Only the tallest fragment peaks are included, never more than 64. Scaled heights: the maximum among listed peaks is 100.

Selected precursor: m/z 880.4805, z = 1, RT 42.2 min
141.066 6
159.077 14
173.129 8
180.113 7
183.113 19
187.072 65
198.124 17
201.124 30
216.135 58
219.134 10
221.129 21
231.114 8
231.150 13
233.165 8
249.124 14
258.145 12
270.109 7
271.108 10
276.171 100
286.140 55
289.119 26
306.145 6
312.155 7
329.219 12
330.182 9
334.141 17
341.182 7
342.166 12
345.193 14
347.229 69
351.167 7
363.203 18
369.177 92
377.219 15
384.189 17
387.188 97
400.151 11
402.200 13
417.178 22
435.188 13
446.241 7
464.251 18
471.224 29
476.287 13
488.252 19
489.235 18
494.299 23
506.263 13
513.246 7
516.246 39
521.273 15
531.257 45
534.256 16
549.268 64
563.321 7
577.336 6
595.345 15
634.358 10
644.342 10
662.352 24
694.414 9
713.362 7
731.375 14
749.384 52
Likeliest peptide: GEVTFKSI
P(correct): 99%
Next best: none
Modified residues: none
Molecular formula: C40H65N9O13
Precursor error: +3.5 ppm
Share of listed intensity explained: 68%
Backbone bonds with an ion: 6 of 7
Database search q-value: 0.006
Observed mass: 879.473 Da
Peaks accounted for:
141.066 6 unknown
159.077 14 a2
173.129 8 unknown
180.113 7 unknown
183.113 19 unknown
187.072 65 b2
198.124 17 KS-H2O internal
201.124 30 y2-H2O
216.135 58 KS internal
219.134 10 y2
221.129 21 TF-CO internal
231.114 8 TF-H2O internal
231.150 13 unknown
233.165 8 unknown
249.124 14 TF internal
258.145 12 a3
270.109 7 unknown
271.108 10 unknown
276.171 100 FK internal
286.140 55 b3
289.119 26 unknown
306.145 6 unknown
312.155 7 unknown
329.219 12 y3-H2O
330.182 9 unknown
334.141 17 unknown
341.182 7 unknown
342.166 12 unknown
345.193 14 FKS-H2O internal
347.229 69 y3
351.167 7 unknown
363.203 18 FKS internal
369.177 92 b4-H2O
377.219 15 TFK internal
384.189 17 unknown
387.188 97 b4
400.151 11 unknown
402.200 13 unknown
417.178 22 unknown
435.188 13 unknown
446.241 7 unknown
464.251 18 TFKS internal
471.224 29 unknown
476.287 13 y4-H2O
488.252 19 unknown
489.235 18 unknown
494.299 23 y4
506.263 13 a5
513.246 7 unknown
516.246 39 b5-H2O
521.273 15 unknown
531.257 45 unknown
534.256 16 b5
549.268 64 unknown
563.321 7 unknown
577.336 6 y5-H2O
595.345 15 y5
634.358 10 a6
644.342 10 b6-H2O
662.352 24 b6
694.414 9 y6
713.362 7 unknown
731.375 14 b7-H2O
749.384 52 b7

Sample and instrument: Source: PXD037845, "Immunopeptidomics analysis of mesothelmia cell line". Sample source (organism): Homo sapiens. A protease was not used on the sample before the peptides were measured. The mass spectrometer was Orbitrap Fusion.